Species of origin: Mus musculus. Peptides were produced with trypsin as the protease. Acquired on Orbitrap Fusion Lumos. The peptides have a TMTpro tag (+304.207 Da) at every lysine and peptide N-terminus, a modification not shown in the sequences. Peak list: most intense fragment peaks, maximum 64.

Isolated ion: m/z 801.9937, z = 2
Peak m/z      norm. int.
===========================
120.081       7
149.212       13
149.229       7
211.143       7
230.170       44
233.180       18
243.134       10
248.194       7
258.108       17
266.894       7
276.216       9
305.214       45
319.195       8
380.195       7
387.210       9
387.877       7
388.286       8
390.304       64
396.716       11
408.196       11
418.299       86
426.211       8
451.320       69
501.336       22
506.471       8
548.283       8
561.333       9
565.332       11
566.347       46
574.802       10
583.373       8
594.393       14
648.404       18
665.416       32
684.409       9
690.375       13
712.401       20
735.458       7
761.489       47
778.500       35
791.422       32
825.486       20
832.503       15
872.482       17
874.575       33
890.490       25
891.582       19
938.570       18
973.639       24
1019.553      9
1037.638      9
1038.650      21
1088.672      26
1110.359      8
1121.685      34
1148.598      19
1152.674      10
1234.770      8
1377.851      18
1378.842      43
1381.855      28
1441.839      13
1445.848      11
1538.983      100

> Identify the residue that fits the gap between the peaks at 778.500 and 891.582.
The peaks are 113.082 apart, matching leucine or isoleucine (L/I) with residue mass 113.084.

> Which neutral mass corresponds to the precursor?
The value is 1601.973 Da, the product of (m/z − 1.00728) and 2.

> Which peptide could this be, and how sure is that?
IM[+15.9949]FLLVDK
Posterior probability: 0.99

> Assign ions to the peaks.
451.320,y1+
566.347,y2+
665.416,y3+
778.500,y4+
891.582,y5+
1038.650,y6+
418.299,b1+
565.332,b2+
712.401,b3+
825.486,b4+
938.570,b5+
1037.638,b6+
1152.674,b7+
1121.685,y7-CH4SO+
501.336,b2-CH4SO+
648.404,b3-CH4SO+
761.489,b4-CH4SO+
874.575,b5-CH4SO+
973.639,b6-CH4SO+
1088.672,b7-CH4SO+
390.304,a1+
684.409,a3+
408.196,M[+15.9949]FL internal
120.081,imm F
305.214,tag ion

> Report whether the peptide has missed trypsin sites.
Missed sites: 0.

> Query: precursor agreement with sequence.
From the calculated m/z, 801.9929, an error of +1.0 ppm follows.

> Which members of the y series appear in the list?
y1, y2, y3, y4, y5 and y6.